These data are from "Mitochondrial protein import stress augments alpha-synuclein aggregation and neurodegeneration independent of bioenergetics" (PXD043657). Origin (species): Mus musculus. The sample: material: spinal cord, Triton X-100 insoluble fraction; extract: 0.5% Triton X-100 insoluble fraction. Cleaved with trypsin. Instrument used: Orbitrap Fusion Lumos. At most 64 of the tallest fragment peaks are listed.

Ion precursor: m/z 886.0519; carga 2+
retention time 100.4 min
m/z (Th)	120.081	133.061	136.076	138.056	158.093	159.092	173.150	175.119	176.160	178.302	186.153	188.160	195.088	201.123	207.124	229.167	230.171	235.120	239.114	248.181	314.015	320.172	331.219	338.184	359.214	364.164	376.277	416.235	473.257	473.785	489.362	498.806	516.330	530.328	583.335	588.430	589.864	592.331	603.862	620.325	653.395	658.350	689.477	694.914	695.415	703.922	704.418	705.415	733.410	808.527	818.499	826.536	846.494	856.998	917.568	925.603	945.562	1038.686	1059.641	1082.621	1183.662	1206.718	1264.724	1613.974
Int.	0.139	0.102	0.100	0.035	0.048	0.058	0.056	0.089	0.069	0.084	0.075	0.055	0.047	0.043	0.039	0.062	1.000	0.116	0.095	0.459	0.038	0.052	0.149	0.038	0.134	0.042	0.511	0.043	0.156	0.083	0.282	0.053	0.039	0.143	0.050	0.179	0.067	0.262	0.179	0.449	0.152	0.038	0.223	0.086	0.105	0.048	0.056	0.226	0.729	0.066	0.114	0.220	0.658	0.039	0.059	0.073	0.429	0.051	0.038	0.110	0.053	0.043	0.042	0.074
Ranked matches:
* [TMT6plex]-EGGFLLVHTVLK[TMT6plex] (99%)
PTMs: a TMT 6/10/11-plex tag on the N-terminus and a TMT 6/10/11-plex tag on K12 | Molecular formula: C78[13C]8H141N17[15N]2O20 | Calculated monoisotopic mass: 1770.0809 Da | Error: +4.7 ppm | Bonds covered: 11 of 11 | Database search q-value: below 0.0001 | Measured neutral mass: 1770.089 Da
Assigned peaks:
Imm-F 120.081
TV internal 201.123
whole tag 230.171
HT internal 239.114
VHT-H2O internal 320.172
a1 331.219
VHT internal 338.184
b1 359.214
y1 376.277
b2 416.235
b3 473.257
y2 489.362
b9-H2O²⁺ 583.335
y3 588.430
a4 592.331
b4 620.325
y4 689.477
a5 705.415
b5 733.410
y5-H2O 808.527
a6 818.499
y5 826.536
b6 846.494
a7 917.568
y6 925.603
b7 945.562
y7 1038.686
b8 1082.621
b9 1183.662
b10-H2O 1264.724